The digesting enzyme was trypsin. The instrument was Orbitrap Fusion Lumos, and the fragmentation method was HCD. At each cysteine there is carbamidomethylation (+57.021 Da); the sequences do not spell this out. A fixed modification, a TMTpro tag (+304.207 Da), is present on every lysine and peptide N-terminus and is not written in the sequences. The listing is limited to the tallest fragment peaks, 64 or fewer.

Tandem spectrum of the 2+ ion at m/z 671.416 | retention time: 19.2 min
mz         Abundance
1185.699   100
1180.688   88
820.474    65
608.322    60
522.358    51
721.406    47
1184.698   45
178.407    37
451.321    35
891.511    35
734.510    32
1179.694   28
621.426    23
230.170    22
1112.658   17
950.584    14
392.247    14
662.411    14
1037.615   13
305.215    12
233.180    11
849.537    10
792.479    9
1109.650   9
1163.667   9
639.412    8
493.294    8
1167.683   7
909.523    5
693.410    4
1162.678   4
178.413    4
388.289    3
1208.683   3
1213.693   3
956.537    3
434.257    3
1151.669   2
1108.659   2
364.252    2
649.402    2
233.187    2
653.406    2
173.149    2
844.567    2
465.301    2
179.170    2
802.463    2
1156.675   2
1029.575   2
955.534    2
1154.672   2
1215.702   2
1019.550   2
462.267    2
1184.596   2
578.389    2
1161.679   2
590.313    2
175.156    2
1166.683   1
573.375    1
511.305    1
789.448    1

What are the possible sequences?
STDLVAK - confident, 99%

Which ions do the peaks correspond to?
y1 at 451.321, y2 at 522.358, y3 at 621.426, y4 at 734.510, y5 at 849.537, y6 at 950.584, b1 at 392.247, b2 at 493.294, b3 at 608.322, b4 at 721.406, b5 at 820.474, b6 at 891.511, b3-H2O at 590.313, b5-H2O at 802.463, a1 at 364.252, a2 at 465.301, a4 at 693.410, a5 at 792.479, precursor-H2O++ at 662.411, tag ion at 305.215

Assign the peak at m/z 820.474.
m/z 820.474 is labelled b5, which refers to the first 5 residues (STDLV), charge 1+.

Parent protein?
T-complex protein 1 subunit alpha (TCP1, P17987), residues 460 to 466.

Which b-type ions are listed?
b1, b2, b3, b4, b5 and b6.

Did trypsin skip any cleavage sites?
There are none.